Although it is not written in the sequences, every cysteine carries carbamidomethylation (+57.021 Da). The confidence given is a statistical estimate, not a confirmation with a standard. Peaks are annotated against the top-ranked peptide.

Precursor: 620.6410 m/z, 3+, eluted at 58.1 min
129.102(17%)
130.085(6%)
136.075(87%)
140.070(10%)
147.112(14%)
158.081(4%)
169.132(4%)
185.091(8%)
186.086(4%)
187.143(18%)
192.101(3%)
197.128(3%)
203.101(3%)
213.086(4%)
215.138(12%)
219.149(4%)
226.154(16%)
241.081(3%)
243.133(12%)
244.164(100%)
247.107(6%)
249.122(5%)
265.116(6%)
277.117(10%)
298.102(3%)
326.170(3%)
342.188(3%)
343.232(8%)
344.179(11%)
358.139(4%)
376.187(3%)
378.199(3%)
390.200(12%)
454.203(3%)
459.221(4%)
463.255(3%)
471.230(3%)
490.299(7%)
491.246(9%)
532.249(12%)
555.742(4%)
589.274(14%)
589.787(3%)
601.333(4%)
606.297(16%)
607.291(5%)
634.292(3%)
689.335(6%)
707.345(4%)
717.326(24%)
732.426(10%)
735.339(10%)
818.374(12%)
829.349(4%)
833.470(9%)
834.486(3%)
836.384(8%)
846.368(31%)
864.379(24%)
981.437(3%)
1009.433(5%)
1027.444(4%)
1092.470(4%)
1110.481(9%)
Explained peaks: 147.112: y1, 244.164: y2, 343.232: y3, 490.299: y4, 732.426: y6, 833.470: y7, 735.339: b6, 864.379: b7, 1027.444: b8, 129.102: y1-H2O, 130.085: y1-NH3, 226.154: y2-H2O, 601.333: y5-H2O, 213.086: b2-H2O, 532.249: b4-H2O, 589.274: b5-H2O, 717.326: b6-H2O, 846.368: b7-H2O, 1009.433: b8-H2O, 1110.481: b9-H2O, 555.742: b9-H2O++, 203.101: a2, 707.345: a6, 836.384: a7, 169.132: internal VP-CO, 186.086: internal GQ, 187.143: internal TI-CO, 197.128: internal VP, 215.138: internal TI, 243.133: internal IE, 247.107: internal TY-H2O, 249.122: internal EF-CO, 265.116: internal TY, 277.117: internal EF, 326.170: internal TIE-H2O, 342.188: internal RGQ, 344.179: internal TIE, 376.187: internal EFV, 378.199: internal YTI, 390.200: internal IEF, 471.230: internal RGQE, 491.246: internal TIEF, 136.075: imm Y
Candidates:
#1 ETYRGQEYTIEFVPK (very strong)
PTMs: none; Elemental formula: C85H126N20O27; Precursor mass error: -4.8 ppm; Explained intensity: 84%; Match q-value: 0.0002; Protein: Nitrogen regulatory protein PII (glnB, A0A0K2G9Q0); Residues: 44-58; Precursor neutral mass: 1858.901 Da; Stretches of unproven order: E1-Q6, I10-E11

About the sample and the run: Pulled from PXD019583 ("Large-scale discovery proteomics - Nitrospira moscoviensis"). Sample from Nitrospira moscoviensis. Sample conditions: run type: fraction series; strain: M-1; genome: NZ_CP011801.1; material: cells; medium: NOB mineral salts medium with nitrite; setting: membrane bioreactor, steady state; extract: soluble protein fraction, high pH reversed-phase fractionated; fraction: high pH fraction 3. Protein digestion was performed with trypsin. The mass spectrometer used for acquisition was Q Exactive.